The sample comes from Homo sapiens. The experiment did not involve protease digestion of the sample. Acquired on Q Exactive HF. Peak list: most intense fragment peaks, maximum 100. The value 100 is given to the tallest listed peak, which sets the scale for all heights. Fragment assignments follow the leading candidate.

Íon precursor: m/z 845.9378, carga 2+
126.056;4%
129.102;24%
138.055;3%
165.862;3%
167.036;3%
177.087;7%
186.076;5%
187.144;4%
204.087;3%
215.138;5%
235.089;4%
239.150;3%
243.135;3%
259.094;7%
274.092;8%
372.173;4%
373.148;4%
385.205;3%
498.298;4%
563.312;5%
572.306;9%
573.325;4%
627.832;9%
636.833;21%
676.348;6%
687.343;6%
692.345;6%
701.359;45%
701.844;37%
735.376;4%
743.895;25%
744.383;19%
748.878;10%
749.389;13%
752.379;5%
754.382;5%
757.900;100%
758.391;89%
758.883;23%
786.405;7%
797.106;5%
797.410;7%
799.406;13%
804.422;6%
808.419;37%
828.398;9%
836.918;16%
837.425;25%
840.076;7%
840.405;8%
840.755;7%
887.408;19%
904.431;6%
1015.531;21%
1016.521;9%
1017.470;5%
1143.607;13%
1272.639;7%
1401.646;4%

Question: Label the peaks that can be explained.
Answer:
177.087  y2 +TG
676.348  y6
804.422  y7 +K
385.205  b3 +VRE
498.298  b4 +L
758.391  b6 +ME
887.408  b7 +E
1015.531  b8 +K
1143.607  b9 +K
572.306  b9++
1272.639  b10 +E
636.833  b10++
701.359  b11++ +E
757.900  b12++ +I
808.419  b13++ +T
786.405  y7-H2O
239.150  b2-NH3
563.312  b9-H2O++
627.832  b10-H2O++
692.345  b11-H2O++
748.878  b12-H2O++
749.389  b12-NH3++
799.406  b13-H2O++
836.918  prec-H2O++
837.425  prec-NH3++
187.144  internal IT-CO
215.138  internal IT
243.135  internal EL
259.094  internal EE
372.173  internal EEI
1016.521  b8 iso1

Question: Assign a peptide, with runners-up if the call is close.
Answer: VRELMEEKKEEITG [99%]